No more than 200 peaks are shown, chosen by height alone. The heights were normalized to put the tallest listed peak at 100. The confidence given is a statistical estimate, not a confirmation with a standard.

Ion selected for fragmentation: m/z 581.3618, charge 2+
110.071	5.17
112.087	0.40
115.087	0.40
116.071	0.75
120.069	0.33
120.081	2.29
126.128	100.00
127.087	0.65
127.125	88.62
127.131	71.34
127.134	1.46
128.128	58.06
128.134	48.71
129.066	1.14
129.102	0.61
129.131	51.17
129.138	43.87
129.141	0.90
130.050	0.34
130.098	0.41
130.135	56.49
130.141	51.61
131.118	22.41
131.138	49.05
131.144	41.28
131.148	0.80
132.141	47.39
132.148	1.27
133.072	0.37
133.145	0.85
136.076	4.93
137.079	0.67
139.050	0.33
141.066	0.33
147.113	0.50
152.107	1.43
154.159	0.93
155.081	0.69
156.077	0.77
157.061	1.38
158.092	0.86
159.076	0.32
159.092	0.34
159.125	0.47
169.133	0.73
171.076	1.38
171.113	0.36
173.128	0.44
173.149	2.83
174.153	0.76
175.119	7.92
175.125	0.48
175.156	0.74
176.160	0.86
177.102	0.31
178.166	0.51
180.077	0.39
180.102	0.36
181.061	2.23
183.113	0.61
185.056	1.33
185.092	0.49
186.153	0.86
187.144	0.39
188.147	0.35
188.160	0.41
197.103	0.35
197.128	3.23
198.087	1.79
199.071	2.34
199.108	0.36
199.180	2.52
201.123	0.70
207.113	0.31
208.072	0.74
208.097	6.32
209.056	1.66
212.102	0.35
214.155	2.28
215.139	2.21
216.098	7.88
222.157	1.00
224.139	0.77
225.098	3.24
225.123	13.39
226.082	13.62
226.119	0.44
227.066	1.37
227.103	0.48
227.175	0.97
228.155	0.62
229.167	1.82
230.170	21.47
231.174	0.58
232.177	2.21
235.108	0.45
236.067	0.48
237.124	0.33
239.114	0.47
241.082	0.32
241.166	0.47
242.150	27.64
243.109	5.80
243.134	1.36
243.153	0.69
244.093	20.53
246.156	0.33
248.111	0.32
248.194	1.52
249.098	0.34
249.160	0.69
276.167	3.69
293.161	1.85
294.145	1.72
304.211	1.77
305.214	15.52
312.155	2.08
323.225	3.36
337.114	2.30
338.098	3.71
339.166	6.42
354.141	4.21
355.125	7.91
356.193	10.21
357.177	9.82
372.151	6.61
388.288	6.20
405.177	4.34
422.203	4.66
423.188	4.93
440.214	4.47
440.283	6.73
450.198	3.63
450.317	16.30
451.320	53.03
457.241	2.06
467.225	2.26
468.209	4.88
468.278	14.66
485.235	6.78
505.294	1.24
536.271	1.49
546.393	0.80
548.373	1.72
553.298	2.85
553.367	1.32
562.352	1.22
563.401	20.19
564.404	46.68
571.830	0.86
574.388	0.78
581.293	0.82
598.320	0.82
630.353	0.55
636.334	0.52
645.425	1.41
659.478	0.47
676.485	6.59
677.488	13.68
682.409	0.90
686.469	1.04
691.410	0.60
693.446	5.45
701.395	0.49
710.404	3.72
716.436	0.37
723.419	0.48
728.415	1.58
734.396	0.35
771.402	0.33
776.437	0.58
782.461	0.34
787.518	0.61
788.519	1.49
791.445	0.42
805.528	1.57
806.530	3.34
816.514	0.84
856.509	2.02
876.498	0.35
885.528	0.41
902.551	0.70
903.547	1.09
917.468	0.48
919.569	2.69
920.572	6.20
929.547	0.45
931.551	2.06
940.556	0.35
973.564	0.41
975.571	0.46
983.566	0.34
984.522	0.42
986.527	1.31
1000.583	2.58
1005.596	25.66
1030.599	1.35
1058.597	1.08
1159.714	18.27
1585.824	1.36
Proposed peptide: LQNEILK[TMTpro]
P(correct): 0.98
Molecular formula: C46[13C]7H93N11[15N]2O15
Theoretical neutral mass: 1160.7090 Da
Precursor error: +0.1 ppm
Bonds covered: 5 of 6
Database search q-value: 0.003
Organism: Mus musculus
Observed mass: 1160.709 Da
Order taken from the database: L1-Q2
Annotated peaks: 126.128 is reporter ion | 127.125 is reporter ion | 127.131 is reporter ion | 127.134 is reporter ion | 128.128 is reporter ion | 128.134 is reporter ion | 129.131 is reporter ion | 129.138 is reporter ion | 129.141 is reporter ion | 130.135 is reporter ion | 130.141 is reporter ion | 131.138 is reporter ion | 131.144 is reporter ion | 131.148 is reporter ion | 132.141 is reporter ion | 132.148 is reporter ion | 133.145 is reporter ion | 214.155 is a2 | 224.139 is b2-H2O | 225.123 is b2-NH3 | 242.150 is b2 | 243.153 is b2 isotope | 305.214 is cleaved tag | 339.166 is b3-NH3 | 354.141 is int(QNE-H2O) | 356.193 is b3 | 357.177 is int(NEI) | 372.151 is int(QNE) | 451.320 is y1 | 457.241 is a4 | 467.225 is b4-H2O | 468.209 is b4-NH3 | 485.235 is b4 | 546.393 is y2-H2O | 564.404 is y2 | 598.320 is b5 | 659.478 is y3-H2O | 677.488 is y3 | 788.519 is y4-H2O | 806.530 is y4 | 903.547 is y5-NH3 | 920.572 is y5

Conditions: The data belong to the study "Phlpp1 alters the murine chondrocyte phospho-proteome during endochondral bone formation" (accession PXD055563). Biological source: Mus musculus. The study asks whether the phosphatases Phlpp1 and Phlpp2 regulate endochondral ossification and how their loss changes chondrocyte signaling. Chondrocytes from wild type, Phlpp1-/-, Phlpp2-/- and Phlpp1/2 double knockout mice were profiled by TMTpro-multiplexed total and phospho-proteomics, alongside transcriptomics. Sample details: material: chondrocytes; extract: total protein (unenriched); fraction: 08. The proteins underwent trypsin digestion. Acquisition instrument: Orbitrap Fusion Lumos.